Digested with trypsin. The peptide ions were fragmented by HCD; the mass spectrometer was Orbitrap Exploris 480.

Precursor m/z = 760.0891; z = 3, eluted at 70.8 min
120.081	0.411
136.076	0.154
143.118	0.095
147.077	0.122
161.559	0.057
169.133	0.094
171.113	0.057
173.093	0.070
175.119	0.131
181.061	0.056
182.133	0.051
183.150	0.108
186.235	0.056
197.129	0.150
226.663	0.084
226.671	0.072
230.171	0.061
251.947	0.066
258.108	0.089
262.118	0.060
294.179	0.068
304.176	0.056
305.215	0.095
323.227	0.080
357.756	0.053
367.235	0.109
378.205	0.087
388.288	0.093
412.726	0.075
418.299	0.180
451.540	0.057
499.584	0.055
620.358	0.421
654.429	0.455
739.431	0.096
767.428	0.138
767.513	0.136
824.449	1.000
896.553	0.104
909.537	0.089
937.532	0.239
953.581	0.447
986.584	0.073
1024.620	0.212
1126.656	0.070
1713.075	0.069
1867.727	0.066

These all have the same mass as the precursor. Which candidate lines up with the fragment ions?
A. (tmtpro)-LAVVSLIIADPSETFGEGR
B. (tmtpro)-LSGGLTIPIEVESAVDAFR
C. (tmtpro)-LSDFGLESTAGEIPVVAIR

It's C: (tmtpro)-LSDFGLESTAGEIPVVAIR. For the b and y ions, the match counts are 2 for A, 2 for B and 11 for C.

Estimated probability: 99%
Ion assignments: 120.081 -> F immonium, 143.118 -> int. GL-CO, 169.133 -> int. PV-CO, 171.113 -> int. GL, 173.093 -> int. TA, 175.119 -> y1, 197.129 -> int. PV, 258.108 -> int. AGE, 305.215 -> intact tag, 367.235 -> int. PVVA, 418.299 -> b1, 620.358 -> b3, 654.429 -> y6, 739.431 -> a4, 767.428 -> b4, 767.513 -> y7, 824.449 -> b5, 896.553 -> y8, 909.537 -> a6, 937.532 -> b6, 953.581 -> y9, 1024.620 -> y10